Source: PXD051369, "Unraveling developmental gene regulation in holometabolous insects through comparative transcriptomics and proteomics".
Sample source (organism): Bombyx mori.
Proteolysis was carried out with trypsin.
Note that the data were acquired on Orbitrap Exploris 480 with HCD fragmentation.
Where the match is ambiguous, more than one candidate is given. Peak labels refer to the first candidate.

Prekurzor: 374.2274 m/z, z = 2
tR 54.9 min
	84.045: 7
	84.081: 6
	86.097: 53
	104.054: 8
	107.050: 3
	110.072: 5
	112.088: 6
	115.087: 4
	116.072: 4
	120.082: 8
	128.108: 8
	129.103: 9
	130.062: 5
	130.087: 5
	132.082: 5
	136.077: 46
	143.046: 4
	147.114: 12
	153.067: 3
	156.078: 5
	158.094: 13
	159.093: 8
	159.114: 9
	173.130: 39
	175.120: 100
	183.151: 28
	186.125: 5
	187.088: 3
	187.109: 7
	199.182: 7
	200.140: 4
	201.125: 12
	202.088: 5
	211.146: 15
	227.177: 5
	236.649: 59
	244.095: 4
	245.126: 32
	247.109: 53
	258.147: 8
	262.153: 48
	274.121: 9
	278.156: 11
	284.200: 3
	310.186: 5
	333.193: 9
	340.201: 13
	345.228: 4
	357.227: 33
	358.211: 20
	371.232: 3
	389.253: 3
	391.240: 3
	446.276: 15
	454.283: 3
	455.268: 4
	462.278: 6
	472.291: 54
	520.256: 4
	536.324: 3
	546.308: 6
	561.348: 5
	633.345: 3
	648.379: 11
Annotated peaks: {"147.114": "y(1)+", "278.156": "y(2)+", "391.240": "y(3)+", "462.278": "y(4)+", "561.348": "y(5)+", "648.379": "y(6)+", "187.109": "b(2)+", "129.103": "y(1)-H2O+", "130.087": "y(1)-NH3+", "159.114": "a(2)+", "84.081": "imm(K-NH3)", "86.097": "imm(L/I)", "104.054": "imm(M)"}
Proposed peptides:
#1 VSVAIMK (strong, 90%)
Mods: none
Molecular formula: C33H62N8O9S
Monoisotopic mass: 746.4360 Da
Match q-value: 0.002
Measured neutral mass: 746.440 Da
Order taken from the database: none